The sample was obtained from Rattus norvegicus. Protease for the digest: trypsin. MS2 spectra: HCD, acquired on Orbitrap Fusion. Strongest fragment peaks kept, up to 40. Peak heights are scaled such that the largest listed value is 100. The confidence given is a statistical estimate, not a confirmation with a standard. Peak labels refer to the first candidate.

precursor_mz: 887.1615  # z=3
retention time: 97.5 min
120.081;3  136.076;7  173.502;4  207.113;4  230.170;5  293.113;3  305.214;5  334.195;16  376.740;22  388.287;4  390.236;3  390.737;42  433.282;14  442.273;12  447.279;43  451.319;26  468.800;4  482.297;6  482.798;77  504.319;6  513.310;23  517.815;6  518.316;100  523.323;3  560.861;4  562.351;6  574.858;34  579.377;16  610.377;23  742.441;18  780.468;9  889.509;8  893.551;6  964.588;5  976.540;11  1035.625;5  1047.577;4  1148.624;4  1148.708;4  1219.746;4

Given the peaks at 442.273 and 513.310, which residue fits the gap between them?
The spacing of 71.037 matches alanine (A), whose residue mass is 71.037.

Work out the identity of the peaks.
- y1 +K[TMTpro], 451.319
- y2 +Q, 579.377
- y3 +Y, 742.441
- y4 +F, 889.509
- y5 +S, 976.540
- y6 +A, 1047.577
- y7 +T, 1148.624
- b1 +[TMTpro]-H, 442.273
- b2 +A, 513.310
- b4(2+) +PG, 334.195
- b5 +L, 780.468
- b5(2+), 390.737
- b6 +I, 893.551
- b6(2+), 447.279
- b7 +A, 964.588
- b7(2+), 482.798
- b8 +A, 1035.625
- b8(2+), 518.316
- b9 +L, 1148.708
- b9(2+), 574.858
- b10 +A, 1219.746
- b10(2+), 610.377
- y2-NH3, 562.351
- internal YE, 293.113
- internal PGLIAA, 523.323
- imm(F), 120.081
- imm(Y), 136.076
- cleaved tag, 305.214

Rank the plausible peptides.
#1 [TMTpro]-HAPGLIAALAYETASFYQK[TMTpro] (secure)